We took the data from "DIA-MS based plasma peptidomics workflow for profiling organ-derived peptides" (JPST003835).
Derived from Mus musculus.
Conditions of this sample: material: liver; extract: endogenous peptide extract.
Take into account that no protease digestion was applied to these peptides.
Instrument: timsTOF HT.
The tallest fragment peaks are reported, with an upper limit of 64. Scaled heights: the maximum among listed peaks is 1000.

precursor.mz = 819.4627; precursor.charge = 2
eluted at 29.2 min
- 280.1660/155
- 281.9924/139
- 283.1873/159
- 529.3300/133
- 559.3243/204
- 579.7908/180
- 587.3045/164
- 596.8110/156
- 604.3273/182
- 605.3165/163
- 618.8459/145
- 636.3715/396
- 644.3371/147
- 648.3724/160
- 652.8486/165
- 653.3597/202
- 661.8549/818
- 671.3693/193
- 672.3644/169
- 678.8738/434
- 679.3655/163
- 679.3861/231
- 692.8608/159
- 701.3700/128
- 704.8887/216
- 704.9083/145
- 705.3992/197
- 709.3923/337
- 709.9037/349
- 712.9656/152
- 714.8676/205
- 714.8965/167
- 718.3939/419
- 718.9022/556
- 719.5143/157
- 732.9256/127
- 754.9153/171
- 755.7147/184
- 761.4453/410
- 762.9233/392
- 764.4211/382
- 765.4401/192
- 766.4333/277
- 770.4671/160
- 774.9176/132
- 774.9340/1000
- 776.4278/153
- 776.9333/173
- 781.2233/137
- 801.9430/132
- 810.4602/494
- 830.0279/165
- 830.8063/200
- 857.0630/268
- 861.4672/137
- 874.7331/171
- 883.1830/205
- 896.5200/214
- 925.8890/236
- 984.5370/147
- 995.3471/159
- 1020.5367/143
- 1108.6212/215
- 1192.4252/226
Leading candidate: LPAPASVQQQSKSLLA (very strong)
PTMs: none | Monoisotopic mass: 1636.9148 Da | Matched intensity: 41% | Cleavages seen: 8 of 15 | Organism: Mus musculus | Order taken from the database: P2-A3, P4-V7, S11-S13
Peak labels:
  678.8738 y13++
  762.9233 y15++
  636.3715 b7
  764.4211 b8
  1020.5367 b10
  661.8549 b13++
  718.3939 b14++
  774.9340 b15++
  984.5370 y9-H2O
  705.3992 y14-H2O++
  652.8486 b13-H2O++
  709.3923 b14-H2O++
  766.4333 b15-NH3++
  810.4602 precursor-H2O++
  718.9022 b14++ isotope